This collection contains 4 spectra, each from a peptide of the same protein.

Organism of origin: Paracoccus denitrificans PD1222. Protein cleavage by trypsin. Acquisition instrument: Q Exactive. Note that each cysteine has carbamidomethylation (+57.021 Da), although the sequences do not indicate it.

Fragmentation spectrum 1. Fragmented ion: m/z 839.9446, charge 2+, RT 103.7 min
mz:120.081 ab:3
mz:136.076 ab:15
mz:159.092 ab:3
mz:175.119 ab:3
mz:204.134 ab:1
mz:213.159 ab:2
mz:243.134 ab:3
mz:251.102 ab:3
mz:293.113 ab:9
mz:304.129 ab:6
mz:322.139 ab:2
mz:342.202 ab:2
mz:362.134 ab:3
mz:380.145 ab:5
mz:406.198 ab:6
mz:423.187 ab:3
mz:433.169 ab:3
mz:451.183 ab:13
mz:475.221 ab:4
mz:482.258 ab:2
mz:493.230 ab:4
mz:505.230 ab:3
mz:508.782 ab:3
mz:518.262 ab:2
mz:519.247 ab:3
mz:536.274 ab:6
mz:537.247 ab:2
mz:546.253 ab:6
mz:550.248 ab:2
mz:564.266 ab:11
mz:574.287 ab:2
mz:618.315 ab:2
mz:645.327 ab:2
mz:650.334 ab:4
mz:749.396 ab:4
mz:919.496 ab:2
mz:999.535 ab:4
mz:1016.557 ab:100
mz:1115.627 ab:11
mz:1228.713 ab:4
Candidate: ASYELVPGLVLSGSMR (99%)
What each peak is: 175.12 is y1; 537.25 is y5; 650.33 is y6; 749.40 is y7; 919.50 is y9; 1016.56 is y10; 508.78 is y10++; 1115.63 is y11; 1228.71 is y12; 322.14 is b3; 451.18 is b4; 564.27 is b5; 999.54 is y10-NH3; 304.13 is b3-H2O; 433.17 is b4-H2O; 546.25 is b5-H2O; 645.33 is b6-H2O; 423.19 is a4; 536.27 is a5; 213.16 is int LV; 243.13 is int EL; 251.10 is int SY; 293.11 is int YE; 342.20 is int ELV; 362.13 is int SYE-H2O; 380.15 is int SYE; 406.20 is int YEL; 493.23 is int SYEL; 136.08 is imm. Y

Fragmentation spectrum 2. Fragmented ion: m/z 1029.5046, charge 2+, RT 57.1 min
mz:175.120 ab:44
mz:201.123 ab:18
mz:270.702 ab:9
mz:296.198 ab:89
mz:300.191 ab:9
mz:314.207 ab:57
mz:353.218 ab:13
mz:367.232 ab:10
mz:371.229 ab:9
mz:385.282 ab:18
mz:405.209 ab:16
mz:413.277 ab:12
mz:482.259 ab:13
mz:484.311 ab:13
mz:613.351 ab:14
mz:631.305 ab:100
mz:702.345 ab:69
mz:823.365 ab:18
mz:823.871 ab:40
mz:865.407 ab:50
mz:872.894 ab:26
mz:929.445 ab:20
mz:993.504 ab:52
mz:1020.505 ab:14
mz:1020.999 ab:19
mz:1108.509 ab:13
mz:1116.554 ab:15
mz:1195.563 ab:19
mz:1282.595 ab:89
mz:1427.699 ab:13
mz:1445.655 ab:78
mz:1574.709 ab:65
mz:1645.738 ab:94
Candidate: LSLVAEYSSDKYAPETER (99%)
What each peak is: 175.12 is y1; 405.21 is y3; 631.31 is y5; 702.35 is y6; 865.41 is y7; 993.50 is y8; 1108.51 is y9; 1195.56 is y10; 1282.60 is y11; 1445.66 is y12; 1574.71 is y13; 1645.74 is y14; 823.37 is y14++; 872.89 is y15++; 929.45 is y16++; 201.12 is b2; 314.21 is b3; 413.28 is b4; 484.31 is b5; 613.35 is b6; 1427.70 is b13; 296.20 is b3-H2O; 385.28 is a4; 1020.51 is precursor-H2O++; 1021.00 is precursor-NH3++; 300.19 is int SLV; 371.23 is int SLVA

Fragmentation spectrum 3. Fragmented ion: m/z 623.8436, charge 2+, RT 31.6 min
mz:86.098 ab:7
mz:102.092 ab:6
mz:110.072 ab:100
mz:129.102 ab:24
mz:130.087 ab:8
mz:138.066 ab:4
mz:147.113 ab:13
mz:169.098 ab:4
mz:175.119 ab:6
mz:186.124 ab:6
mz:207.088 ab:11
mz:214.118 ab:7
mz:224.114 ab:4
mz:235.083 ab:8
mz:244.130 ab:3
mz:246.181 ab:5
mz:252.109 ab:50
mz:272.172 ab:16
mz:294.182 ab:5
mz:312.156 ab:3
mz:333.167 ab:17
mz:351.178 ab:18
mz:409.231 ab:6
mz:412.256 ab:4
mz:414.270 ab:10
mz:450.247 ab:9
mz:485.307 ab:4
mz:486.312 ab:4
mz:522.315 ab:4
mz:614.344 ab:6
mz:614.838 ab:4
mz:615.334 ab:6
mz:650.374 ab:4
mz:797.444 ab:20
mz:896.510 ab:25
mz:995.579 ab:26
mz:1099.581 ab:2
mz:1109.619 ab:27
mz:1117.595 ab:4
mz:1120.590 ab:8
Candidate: HNVVFQLHPR (99%)
What each peak is: 175.12 is y1; 272.17 is y2; 409.23 is y3; 522.32 is y4; 650.37 is y5; 797.44 is y6; 896.51 is y7; 995.58 is y8; 1109.62 is y9; 252.11 is b2; 351.18 is b3; 450.25 is b4; 235.08 is b2-NH3; 333.17 is b3-H2O; 224.11 is a2; 614.84 is precursor-H2O++; 615.33 is precursor-NH3++; 186.12 is int NV-CO; 214.12 is int NV; 86.10 is imm. L/I; 110.07 is imm. H

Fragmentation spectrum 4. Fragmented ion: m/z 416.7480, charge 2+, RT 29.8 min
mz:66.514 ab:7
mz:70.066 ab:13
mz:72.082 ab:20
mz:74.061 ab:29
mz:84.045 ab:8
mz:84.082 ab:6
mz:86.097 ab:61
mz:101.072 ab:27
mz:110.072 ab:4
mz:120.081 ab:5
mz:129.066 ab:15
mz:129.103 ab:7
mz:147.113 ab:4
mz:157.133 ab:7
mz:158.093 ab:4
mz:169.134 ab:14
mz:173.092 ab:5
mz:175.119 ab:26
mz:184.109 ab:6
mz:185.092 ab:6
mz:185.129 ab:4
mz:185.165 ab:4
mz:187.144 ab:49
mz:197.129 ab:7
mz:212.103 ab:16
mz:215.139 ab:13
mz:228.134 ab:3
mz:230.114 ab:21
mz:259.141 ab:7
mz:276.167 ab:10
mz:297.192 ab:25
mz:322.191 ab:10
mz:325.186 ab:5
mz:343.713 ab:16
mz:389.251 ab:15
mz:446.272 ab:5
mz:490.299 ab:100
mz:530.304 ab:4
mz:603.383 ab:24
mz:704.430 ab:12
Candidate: GATITLTR (99%)
What each peak is: 175.12 is y1; 276.17 is y2; 389.25 is y3; 490.30 is y4; 603.38 is y5; 704.43 is y6; 129.07 is b2; 230.11 is b3; 158.09 is y1-NH3; 259.14 is y2-NH3; 343.71 is y6-H2O++; 212.10 is b3-H2O; 325.19 is b4-H2O; 101.07 is a2; 173.09 is int AT; 187.14 is int TI-CO; 197.13 is int TI-H2O; 215.14 is int TI; 74.06 is imm. T; 86.10 is imm. L/I

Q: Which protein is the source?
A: YjbH domain-containing protein (Pden_4134, A1B9K4).

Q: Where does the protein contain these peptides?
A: HNVVFQLHPR (74-83), LSLVAEYSSDKYAPETER (206-223), ASYELVPGLVLSGSMR (456-471), GATITLTR (633-640).

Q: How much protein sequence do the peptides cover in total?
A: 52 of 731 residues; coverage 7%.